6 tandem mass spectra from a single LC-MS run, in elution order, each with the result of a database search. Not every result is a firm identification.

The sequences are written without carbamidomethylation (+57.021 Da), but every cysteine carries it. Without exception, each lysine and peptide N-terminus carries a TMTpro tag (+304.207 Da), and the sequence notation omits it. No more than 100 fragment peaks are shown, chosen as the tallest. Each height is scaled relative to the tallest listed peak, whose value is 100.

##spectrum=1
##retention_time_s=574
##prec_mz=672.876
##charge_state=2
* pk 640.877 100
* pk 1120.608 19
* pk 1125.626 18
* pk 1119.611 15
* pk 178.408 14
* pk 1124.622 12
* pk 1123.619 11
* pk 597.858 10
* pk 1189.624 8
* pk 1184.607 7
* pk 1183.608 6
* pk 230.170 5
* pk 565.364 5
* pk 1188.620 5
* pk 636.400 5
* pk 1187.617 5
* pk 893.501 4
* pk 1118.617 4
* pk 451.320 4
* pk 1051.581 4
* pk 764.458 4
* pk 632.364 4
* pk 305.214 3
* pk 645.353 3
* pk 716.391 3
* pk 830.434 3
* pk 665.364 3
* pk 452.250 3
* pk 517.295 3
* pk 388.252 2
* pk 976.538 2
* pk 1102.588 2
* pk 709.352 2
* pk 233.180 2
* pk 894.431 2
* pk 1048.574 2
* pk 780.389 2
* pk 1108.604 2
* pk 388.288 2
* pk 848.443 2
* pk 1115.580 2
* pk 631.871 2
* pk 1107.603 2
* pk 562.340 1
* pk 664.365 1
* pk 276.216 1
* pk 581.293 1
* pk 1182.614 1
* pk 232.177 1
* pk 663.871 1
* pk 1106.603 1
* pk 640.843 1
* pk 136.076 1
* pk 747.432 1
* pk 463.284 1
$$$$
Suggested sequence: M(ox)EQAGGK
How sure: 0.30
Close rivals: M(ox)EAQGGK [0.20]; none of these [0.50]
Two adjacent residues could be the other way round.
Neutral mass: 1343.737 Da
Peak identities for the leading candidate:
451.32 → y_1
565.36 → y_3
636.40 → y_4
764.46 → y_5
893.50 → y_6
452.25 → b_1
581.29 → b_2
709.35 → b_3
780.39 → b_4
894.43 → b_6
747.43 → y_5-NH3
517.30 → b_2-CH4SO
645.35 → b_3-CH4SO
716.39 → b_4-CH4SO
830.43 → b_6-CH4SO
640.88 → parent-CH4SO 2+
663.87 → parent-H2O 2+
664.37 → parent-NH3 2+
305.21 → whole tag

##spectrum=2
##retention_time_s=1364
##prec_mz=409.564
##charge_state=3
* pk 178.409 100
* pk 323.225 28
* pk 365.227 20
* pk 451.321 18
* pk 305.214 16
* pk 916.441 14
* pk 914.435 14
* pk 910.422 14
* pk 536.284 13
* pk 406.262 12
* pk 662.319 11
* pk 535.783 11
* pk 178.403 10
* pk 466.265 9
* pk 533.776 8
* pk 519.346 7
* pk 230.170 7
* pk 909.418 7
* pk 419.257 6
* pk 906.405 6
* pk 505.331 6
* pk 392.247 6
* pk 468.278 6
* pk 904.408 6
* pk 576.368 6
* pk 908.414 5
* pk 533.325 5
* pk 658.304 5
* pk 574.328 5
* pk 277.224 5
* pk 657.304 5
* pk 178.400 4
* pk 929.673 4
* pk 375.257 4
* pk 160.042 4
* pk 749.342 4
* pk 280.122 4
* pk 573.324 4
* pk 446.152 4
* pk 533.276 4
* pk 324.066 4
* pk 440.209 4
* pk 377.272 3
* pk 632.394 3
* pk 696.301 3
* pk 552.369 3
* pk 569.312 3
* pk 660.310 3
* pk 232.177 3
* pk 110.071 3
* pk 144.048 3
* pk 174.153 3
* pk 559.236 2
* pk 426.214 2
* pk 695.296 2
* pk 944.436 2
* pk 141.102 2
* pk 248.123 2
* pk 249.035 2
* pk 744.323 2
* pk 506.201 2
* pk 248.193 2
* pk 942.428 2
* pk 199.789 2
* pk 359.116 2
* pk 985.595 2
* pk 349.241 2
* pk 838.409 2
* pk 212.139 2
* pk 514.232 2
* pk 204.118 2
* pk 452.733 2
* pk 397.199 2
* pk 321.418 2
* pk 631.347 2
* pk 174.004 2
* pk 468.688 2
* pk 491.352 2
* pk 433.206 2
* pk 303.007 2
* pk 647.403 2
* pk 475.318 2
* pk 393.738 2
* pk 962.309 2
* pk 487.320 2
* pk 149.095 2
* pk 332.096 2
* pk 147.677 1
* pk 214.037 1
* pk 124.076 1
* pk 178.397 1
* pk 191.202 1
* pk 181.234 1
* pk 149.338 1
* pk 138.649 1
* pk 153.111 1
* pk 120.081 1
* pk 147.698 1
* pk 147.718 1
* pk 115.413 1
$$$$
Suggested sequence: none found
Neutral mass: 1225.670 Da

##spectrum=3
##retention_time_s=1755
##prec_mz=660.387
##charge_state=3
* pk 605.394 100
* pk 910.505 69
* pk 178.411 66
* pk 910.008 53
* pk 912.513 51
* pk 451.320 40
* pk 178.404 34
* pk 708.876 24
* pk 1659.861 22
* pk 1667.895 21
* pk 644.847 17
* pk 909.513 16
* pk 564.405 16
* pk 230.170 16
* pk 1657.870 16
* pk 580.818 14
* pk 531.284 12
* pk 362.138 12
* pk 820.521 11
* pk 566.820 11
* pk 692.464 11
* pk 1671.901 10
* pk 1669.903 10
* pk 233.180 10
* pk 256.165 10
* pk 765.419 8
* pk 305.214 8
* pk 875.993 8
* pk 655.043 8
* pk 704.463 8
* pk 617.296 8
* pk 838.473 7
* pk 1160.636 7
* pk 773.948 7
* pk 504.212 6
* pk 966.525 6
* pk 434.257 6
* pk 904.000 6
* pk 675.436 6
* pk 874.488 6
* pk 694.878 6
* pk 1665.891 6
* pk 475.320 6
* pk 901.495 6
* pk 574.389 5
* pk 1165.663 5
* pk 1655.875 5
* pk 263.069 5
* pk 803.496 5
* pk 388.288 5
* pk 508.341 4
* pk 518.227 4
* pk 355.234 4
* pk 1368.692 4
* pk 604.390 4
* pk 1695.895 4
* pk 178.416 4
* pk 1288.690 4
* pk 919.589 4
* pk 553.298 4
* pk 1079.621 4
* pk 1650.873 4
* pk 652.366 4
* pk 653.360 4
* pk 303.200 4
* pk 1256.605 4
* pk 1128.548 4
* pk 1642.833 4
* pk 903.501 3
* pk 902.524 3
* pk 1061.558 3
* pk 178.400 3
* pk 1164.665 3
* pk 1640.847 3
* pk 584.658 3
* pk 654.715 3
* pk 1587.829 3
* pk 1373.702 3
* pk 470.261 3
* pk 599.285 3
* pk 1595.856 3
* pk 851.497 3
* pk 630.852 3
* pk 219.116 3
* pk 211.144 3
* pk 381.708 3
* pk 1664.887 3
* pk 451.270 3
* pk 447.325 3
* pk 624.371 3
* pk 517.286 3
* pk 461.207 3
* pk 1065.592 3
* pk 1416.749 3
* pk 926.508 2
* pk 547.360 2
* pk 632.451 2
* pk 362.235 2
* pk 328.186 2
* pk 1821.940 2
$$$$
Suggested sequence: unassigned
Neutral mass: 1978.139 Da

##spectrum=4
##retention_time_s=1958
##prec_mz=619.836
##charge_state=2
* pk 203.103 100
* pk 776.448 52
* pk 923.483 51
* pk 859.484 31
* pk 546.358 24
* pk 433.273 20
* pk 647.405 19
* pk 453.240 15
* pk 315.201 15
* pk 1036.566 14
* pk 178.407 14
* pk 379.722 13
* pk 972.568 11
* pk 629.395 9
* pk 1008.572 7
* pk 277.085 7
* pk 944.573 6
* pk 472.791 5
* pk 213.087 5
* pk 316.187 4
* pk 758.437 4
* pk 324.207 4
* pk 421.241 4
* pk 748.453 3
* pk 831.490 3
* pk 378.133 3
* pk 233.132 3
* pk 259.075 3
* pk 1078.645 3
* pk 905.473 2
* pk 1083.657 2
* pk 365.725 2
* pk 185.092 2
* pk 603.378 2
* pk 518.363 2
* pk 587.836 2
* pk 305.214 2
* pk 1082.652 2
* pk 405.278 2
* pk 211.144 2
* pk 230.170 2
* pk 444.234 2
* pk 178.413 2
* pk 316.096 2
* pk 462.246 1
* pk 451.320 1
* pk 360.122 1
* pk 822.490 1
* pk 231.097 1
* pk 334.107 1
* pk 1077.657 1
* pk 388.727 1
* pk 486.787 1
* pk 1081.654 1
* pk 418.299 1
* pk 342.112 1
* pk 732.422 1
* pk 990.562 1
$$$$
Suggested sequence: unknown
Neutral mass: 1237.657 Da

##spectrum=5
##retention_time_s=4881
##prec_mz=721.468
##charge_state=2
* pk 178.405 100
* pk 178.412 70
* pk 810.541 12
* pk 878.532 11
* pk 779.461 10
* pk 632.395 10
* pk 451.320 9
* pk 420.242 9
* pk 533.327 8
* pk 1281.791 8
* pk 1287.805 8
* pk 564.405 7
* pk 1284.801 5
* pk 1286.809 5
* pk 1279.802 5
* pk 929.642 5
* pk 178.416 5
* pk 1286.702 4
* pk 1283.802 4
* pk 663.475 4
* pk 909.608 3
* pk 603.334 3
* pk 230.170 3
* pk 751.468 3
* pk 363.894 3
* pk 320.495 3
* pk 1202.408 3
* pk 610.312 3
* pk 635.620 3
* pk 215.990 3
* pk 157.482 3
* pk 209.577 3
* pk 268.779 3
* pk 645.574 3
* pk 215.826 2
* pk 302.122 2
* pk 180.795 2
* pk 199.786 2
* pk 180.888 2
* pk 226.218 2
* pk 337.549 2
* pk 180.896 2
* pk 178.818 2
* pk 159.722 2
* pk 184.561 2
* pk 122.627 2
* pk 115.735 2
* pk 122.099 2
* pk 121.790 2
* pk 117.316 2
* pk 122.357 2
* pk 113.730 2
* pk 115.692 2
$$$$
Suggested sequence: no reliable match
Neutral mass: 1440.921 Da

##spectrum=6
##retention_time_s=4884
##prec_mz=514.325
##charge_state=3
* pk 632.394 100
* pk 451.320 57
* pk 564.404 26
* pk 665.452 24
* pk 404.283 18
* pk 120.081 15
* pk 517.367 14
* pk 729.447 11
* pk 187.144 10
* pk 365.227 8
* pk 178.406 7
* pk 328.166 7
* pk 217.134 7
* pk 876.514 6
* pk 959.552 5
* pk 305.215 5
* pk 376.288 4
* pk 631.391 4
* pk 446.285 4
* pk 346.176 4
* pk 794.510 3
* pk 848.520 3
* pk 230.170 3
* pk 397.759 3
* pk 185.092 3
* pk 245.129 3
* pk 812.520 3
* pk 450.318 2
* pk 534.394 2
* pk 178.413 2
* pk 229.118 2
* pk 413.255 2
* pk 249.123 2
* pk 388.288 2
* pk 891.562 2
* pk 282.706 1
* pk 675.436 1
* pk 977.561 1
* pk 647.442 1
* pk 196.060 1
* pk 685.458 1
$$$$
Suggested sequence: VLDPFTIK
How sure: 0.90
Close rivals: n/a
Backbone bonds with an ion: 7 of 7; Neutral mass: 1539.953 Da
Peak identities:
451.32 → y_1
564.40 → y_2
282.71 → y_2 2+
665.45 → y_3
812.52 → y_4
404.28 → b_1
517.37 → b_2
632.39 → b_3
729.45 → b_4
876.51 → b_5
977.56 → b_6
647.44 → y_3-H2O
794.51 → y_4-H2O
397.76 → y_4-H2O 2+
891.56 → y_5-H2O
446.29 → y_5-H2O 2+
959.55 → b_6-H2O
376.29 → a_1
848.52 → a_5
217.13 → internal-PF-CO
229.12 → internal-LD
245.13 → internal-PF
249.12 → internal-FT
328.17 → internal-PFT-H2O
346.18 → internal-PFT
120.08 → immonium F
305.22 → whole tag

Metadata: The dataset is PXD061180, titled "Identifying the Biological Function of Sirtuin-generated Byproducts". Sample organism: Homo sapiens. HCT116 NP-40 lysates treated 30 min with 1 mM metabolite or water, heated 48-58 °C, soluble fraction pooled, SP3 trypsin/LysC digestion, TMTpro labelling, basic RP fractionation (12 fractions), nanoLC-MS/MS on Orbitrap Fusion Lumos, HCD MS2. The sample: strain: HCT116; material: cell lysate; extract: soluble fraction after 48-58 °C heat gradient; multiplexed treatments: water control, O-acetyl-ADP-ribose, ADP-ribose, nicotinamide, NAD, AMP (1 mM each). Digested with trypsin. Acquisition details: instrument Orbitrap Fusion Lumos, fragmentation HCD.